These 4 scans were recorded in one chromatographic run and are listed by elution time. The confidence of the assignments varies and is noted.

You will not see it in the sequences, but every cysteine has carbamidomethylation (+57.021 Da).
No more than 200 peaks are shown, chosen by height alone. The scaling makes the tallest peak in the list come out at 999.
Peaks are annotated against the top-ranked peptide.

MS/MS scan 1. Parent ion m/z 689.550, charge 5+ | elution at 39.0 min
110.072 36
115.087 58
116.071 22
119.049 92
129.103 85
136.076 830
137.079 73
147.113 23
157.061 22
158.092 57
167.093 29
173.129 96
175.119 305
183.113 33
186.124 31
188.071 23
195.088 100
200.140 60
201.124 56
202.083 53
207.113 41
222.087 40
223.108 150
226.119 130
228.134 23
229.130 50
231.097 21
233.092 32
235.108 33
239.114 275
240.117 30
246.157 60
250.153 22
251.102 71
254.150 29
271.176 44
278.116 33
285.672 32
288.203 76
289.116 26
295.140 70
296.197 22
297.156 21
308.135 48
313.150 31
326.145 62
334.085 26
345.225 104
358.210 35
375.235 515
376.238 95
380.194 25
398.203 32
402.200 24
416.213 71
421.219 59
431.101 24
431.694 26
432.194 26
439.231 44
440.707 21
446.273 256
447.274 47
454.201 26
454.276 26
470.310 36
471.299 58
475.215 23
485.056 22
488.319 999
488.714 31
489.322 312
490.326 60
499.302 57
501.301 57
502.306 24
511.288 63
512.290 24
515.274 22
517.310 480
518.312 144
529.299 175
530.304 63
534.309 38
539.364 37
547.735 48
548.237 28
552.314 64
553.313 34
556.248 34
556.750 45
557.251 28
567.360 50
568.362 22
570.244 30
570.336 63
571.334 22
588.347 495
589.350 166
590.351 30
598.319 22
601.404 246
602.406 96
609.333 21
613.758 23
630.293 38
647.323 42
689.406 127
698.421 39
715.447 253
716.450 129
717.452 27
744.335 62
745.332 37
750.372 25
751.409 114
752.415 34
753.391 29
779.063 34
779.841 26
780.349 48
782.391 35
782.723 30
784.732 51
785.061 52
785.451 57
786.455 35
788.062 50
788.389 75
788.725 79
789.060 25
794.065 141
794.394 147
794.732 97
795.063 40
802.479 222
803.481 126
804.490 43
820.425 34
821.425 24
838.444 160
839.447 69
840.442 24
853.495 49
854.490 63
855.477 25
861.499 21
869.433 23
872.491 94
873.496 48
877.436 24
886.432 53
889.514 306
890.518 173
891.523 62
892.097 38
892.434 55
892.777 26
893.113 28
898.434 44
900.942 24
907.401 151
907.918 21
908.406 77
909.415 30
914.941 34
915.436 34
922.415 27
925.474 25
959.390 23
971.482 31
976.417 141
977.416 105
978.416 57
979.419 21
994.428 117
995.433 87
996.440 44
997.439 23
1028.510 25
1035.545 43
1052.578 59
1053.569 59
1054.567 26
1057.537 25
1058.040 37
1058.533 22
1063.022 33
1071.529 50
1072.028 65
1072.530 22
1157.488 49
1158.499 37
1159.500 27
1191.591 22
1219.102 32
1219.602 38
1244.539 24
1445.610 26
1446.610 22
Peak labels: 175.119 y(1), 246.157 y(2), 345.225 y(3), 446.273 y(4), 517.310 y(5), 588.347 y(6), 751.409 y(7), 838.444 y(8), 239.114 b(2), 326.145 b(3), 439.231 b(4), 552.314 b(5), 609.333 b(6), 753.391 b(8), 794.065 b(22)+++, 158.092 y(1)-NH3, 229.130 y(2)-NH3, 499.302 y(5)-H2O, 250.153 y(5)-H2O++, 570.336 y(6)-H2O, 285.672 y(6)-H2O++, 820.425 y(8)-H2O, 308.135 b(3)-H2O, 421.219 b(4)-H2O, 534.309 b(5)-H2O, 202.083 GSG internal, 295.140 PQS-H2O internal, 313.150 PQS internal, 454.276 LRPS internal, 110.072 immonium H, 136.076 immonium Y, 137.079 immonium Y isotope, 240.117 b(2) isotope, 447.274 y(4) isotope, 518.312 y(5) isotope, 553.313 b(5) isotope, 571.334 y(6)-H2O isotope, 589.350 y(6) isotope, 590.351 y(6) 2nd isotope, 752.415 y(7) isotope, 794.394 b(22)+++ isotope, 794.732 b(22)+++ 2nd isotope, 795.063 b(22)+++ 3rd isotope, 821.425 y(8)-H2O isotope, 839.447 y(8) isotope, 840.442 y(8) 2nd isotope
First choice: THSLLGSGTTEENKENDLRPSLPQSYAATVAR at M+1
Est. probability: 0.80
Next best: n/a

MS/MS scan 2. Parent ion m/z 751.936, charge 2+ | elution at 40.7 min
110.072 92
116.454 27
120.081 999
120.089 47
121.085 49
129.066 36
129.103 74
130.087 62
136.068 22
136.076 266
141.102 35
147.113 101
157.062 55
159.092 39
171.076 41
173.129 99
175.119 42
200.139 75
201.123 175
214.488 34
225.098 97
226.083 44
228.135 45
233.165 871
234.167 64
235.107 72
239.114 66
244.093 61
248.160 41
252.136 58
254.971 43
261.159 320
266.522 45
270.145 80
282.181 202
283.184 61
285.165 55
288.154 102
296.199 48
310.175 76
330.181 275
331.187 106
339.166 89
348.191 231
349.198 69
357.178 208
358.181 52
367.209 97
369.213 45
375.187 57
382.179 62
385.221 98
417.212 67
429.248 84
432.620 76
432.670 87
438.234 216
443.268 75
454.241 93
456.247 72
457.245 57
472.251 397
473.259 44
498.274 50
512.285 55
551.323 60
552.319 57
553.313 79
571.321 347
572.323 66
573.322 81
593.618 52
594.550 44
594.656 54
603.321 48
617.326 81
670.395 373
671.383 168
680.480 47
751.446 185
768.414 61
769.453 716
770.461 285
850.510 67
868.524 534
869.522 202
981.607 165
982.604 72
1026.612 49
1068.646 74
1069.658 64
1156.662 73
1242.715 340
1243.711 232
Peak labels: 147.113 y(1), 248.160 y(2), 385.221 y(3), 472.251 y(4), 571.321 y(5), 670.395 y(6), 769.453 y(7), 868.524 y(8), 981.607 y(9), 1068.646 y(10), 1242.715 y(12), 261.159 b(2), 348.191 b(3), 129.103 y(1)-H2O, 130.087 y(1)-NH3, 367.209 y(3)-H2O, 454.241 y(4)-H2O, 553.313 y(5)-H2O, 850.510 y(8)-H2O, 330.181 b(3)-H2O, 417.212 b(4)-H2O, 617.326 b(6)-H2O, 233.165 a(2), 173.129 SL-CO internal, 201.123 SL internal, 225.098 SH internal, 235.107 FS internal, 239.114 HT internal, 270.145 SSL-H2O internal, 288.154 SSL internal, 375.187 SSSL internal, 110.072 immonium H, 120.081 immonium F, 121.085 immonium F isotope, 234.167 a(2) isotope, 331.187 b(3)-H2O isotope, 349.198 b(3) isotope, 473.259 y(4) isotope, 572.323 y(5) isotope, 770.461 y(7) isotope, 869.522 y(8) isotope, 982.604 y(9) isotope, 1069.658 y(10) isotope, 1243.711 y(12) isotope
First choice: LFSSSLVVVVSHTK
Est. probability: 0.99
Next best: n/a
Calculated monoisotopic mass: 1501.8504 Da
From protein: WD repeat domain phosphoinositide-interacting protein 1 (WIPI1, Q5MNZ9)
Taxon: Homo sapiens

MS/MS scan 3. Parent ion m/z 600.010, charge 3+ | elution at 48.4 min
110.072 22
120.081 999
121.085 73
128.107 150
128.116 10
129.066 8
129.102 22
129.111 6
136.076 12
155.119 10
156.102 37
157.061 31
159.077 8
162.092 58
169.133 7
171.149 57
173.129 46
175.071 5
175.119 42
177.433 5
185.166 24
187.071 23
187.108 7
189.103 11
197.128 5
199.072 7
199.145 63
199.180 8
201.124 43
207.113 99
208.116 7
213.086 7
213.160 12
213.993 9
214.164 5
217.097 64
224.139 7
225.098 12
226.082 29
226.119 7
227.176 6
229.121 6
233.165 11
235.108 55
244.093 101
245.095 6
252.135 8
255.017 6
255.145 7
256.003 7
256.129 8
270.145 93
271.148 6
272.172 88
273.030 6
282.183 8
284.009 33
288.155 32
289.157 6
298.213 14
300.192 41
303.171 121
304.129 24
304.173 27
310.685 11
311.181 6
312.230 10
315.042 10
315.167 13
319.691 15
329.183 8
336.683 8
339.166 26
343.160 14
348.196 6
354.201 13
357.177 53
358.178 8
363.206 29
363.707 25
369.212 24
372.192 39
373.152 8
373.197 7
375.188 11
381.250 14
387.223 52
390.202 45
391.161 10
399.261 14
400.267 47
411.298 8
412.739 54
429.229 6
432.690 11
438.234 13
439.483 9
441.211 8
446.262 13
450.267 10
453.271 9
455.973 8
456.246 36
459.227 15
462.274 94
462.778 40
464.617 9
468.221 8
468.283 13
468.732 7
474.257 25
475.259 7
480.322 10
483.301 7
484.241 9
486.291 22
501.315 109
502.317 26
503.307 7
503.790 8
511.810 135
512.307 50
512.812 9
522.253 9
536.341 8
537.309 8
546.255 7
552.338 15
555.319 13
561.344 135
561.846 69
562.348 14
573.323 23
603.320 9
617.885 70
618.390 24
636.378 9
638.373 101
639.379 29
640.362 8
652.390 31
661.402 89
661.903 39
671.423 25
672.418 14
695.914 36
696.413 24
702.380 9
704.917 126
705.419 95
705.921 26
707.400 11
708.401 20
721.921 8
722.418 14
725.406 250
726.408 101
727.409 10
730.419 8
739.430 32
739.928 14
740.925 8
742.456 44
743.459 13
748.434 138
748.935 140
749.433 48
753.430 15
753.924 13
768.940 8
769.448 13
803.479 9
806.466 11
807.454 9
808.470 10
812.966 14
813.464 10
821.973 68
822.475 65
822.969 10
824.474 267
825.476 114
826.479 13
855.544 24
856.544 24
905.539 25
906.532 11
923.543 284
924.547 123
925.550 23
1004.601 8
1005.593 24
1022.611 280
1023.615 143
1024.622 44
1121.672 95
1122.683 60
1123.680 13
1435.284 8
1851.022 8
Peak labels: 175.119 y(1), 272.172 y(2), 400.267 y(3), 501.315 y(4), 638.373 y(5), 319.691 y(5)++, 725.406 y(6), 363.206 y(6)++, 824.474 y(7), 412.739 y(7)++, 923.543 y(8), 462.274 y(8)++, 1022.611 y(9), 511.810 y(9)++, 1121.672 y(10), 561.344 y(10)++, 617.885 y(11)++, 661.402 y(12)++, 704.917 y(13)++, 748.434 y(14)++, 821.973 y(15)++, 156.102 b(1), 303.171 b(2), 390.202 b(3), 255.145 y(2)-NH3, 483.301 y(4)-H2O, 310.685 y(5)-H2O++, 311.181 y(5)-NH3++, 707.400 y(6)-H2O, 354.201 y(6)-H2O++, 806.466 y(7)-H2O, 807.454 y(7)-NH3, 905.539 y(8)-H2O, 453.271 y(8)-H2O++, 1004.601 y(9)-H2O, 1005.593 y(9)-NH3, 552.338 y(10)-H2O++, 652.390 y(12)-H2O++, 695.914 y(13)-H2O++, 739.430 y(14)-H2O++, 812.966 y(15)-H2O++, 372.192 b(3)-H2O, 459.227 b(4)-H2O, 546.255 b(5)-H2O, 640.362 b(12)-H2O++, 128.107 a(1), 157.061 SS-H2O internal, 171.149 VV-CO internal, 173.129 SL-CO internal, 175.071 SS internal, 185.166 LV-CO internal, 187.108 VS internal, 199.145 VV internal, 201.124 SL internal, 207.113 FS-CO internal, 213.160 LV internal, 217.097 FS-H2O internal, 225.098 SH internal, 235.108 FS internal, 270.145 SSL-H2O internal, 282.183 SLV-H2O internal, 288.155 SSL internal, 298.213 VVV internal, 300.192 SLV internal, 312.230 LVV internal, 375.188 SSSL internal, 387.223 SSLV internal, 399.261 SLVV internal, 411.298 LVVV internal, 110.072 immonium H, 120.081 immonium F, 121.085 immonium F isotope, 208.116 FS-CO internal isotope, 271.148 SSL-H2O internal isotope, 289.157 SSL internal isotope, 304.173 b(2) isotope, 363.707 y(6)++ isotope, 373.197 b(3)-H2O isotope, 462.778 y(8)++ isotope, 502.317 y(4) isotope, 512.307 y(9)++ isotope, 512.812 y(9)++ 2nd isotope, 561.846 y(10)++ isotope, 562.348 y(10)++ 2nd isotope, 618.390 y(11)++ isotope, 639.379 y(5) isotope, 661.903 y(12)++ isotope, 696.413 y(13)-H2O++ isotope, 705.419 y(13)++ isotope, 705.921 y(13)++ 2nd isotope, 726.408 y(6) isotope, 727.409 y(6) 2nd isotope, 739.928 y(14)-H2O++ isotope, 748.935 y(14)++ isotope, 749.433 y(14)++ 2nd isotope, 813.464 y(15)-H2O++ isotope, 822.475 y(15)++ isotope, 825.476 y(7) isotope, 826.479 y(7) 2nd isotope, 924.547 y(8) isotope, 925.550 y(8) 2nd isotope, 1023.615 y(9) isotope, 1024.622 y(9) 2nd isotope, 1122.683 y(10) isotope, 1123.680 y(10) 2nd isotope
First choice: [Acetyl]-LFSSSLVVVVSHTKPR
Est. probability: 0.99
Next best: n/a
Calculated monoisotopic mass: 1797.0149 Da
From protein: WD repeat domain phosphoinositide-interacting protein 1 (WIPI1, Q5MNZ9)
Taxon: Homo sapiens

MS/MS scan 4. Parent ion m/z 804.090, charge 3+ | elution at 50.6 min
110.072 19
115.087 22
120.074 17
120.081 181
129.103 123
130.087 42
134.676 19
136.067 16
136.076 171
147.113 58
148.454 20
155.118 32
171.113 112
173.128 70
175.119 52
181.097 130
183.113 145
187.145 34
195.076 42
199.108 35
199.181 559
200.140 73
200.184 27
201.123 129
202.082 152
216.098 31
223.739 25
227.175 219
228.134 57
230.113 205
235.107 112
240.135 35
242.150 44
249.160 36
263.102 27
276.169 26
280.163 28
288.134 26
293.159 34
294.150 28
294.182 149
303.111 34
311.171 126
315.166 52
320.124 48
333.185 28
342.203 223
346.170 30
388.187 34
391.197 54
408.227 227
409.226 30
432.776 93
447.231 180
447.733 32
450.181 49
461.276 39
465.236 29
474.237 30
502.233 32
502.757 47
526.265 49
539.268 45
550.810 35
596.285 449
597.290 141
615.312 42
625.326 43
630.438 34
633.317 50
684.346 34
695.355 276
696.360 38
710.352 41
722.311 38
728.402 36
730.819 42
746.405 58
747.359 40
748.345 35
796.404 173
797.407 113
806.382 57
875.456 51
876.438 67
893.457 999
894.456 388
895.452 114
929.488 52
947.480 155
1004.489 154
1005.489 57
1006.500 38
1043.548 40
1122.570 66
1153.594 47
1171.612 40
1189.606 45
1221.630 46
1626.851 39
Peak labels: 147.113 y(1), 294.182 y(2), 408.227 y(3), 539.268 y(4), 596.285 y(5), 695.355 y(6), 796.404 y(7), 893.457 y(8), 447.231 y(8)++, 1122.570 y(10), 1221.630 y(11), 227.175 b(2), 342.203 b(3), 633.317 b(6), 746.405 b(7), 947.480 b(9), 129.103 y(1)-H2O, 130.087 y(1)-NH3, 276.169 y(2)-H2O, 391.197 y(3)-NH3, 875.456 y(8)-H2O, 876.438 y(8)-NH3, 1004.489 y(9)-NH3, 615.312 b(6)-H2O, 728.402 b(7)-H2O, 1043.548 b(10)-NH3, 1171.612 b(11)-NH3, 199.181 a(2), 171.113 PT-CO internal, 173.128 SL-CO internal, 181.097 PT-H2O internal, 183.113 SL-H2O internal, 199.108 PT internal, 200.140 NL-CO internal, 201.123 SL internal, 202.082 SN internal, 228.134 NL internal, 230.113 TQ internal, 235.107 DF-CO internal, 242.150 LQ internal, 263.102 DF internal, 303.111 GMN internal, 315.166 LSN internal, 320.124 DFG internal, 450.181 GMNF internal, 120.081 immonium F, 200.184 a(2) isotope, 447.733 y(8)++ isotope, 597.290 y(5) isotope, 696.360 y(6) isotope, 797.407 y(7) isotope, 894.456 y(8) isotope, 895.452 y(8) 2nd isotope, 1005.489 y(9)-NH3 isotope, 1006.500 y(9)-NH3 2nd isotope
First choice: LLDFGSLSNLQVTQPTVGMNFK at M+1
Est. probability: 0.90
Next best: n/a
Calculated monoisotopic mass: 2408.2410 Da
From protein: Small ribosomal subunit protein eS17 (RPS17, P08708)
Taxon: Homo sapiens

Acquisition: The biological material was derived from Homo sapiens. Cleavage enzyme: trypsin. Fragmentation mode: HCD.